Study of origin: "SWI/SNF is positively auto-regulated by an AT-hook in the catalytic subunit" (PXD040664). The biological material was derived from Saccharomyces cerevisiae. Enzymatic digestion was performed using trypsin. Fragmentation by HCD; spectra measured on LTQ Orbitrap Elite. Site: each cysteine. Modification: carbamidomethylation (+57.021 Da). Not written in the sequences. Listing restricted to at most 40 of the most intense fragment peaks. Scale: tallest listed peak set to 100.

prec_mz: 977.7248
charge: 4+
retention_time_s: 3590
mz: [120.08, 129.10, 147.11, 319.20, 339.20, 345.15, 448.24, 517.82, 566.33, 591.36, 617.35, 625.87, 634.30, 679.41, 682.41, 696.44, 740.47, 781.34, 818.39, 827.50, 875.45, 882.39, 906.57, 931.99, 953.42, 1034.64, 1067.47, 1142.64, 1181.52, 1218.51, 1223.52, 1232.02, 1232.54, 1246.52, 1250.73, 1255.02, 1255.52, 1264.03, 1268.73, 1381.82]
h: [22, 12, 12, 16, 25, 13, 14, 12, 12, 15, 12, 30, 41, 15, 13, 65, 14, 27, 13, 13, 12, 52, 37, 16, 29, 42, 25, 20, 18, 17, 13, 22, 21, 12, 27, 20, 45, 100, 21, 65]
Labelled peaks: {"147.11": "y1 +K", "319.20": "y3 +TA", "448.24": "y4 +E", "634.30": "y6 +GE", "781.34": "y7 +M[+15.9949]", "882.39": "y8 +T", "953.42": "y9 +A", "1067.47": "y10 +N", "1181.52": "y11 +N", "1264.03": "y24++", "696.44": "b6", "906.57": "b8 +PL", "1034.64": "b9 +Q", "517.82": "b9++", "591.36": "b10++ +F", "1268.73": "b11 +S", "1381.82": "b12 +L", "129.10": "y1-H2O", "818.39": "y8-CH4SO", "1232.02": "y24-CH4SO++", "1255.02": "y24-H2O++", "1255.52": "y24-NH3++", "339.20": "b3-NH3", "566.33": "b5-NH3", "679.41": "b6-NH3", "1250.73": "b11-H2O", "625.87": "b11-H2O++", "682.41": "b12-H2O++", "120.08": "Imm-F"}
Candidate peptides: {"KLNLNLPLQFSLPNGDNSTTTNTDQNNATM[+15.9949]GEETAK": 0.90}
Modified residues: oxidation on M30
Formula: C162H263N47O63S
Calculated monoisotopic mass: 3906.8542 Da
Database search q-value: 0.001
Protein match: Transcription regulatory protein SNF12 (SNF12, P53628)
Precursor neutral mass: 3906.870 Da
Stretches of unproven order: K1-L6, P7-L8, P13-Q25, G31-E32, T34-A35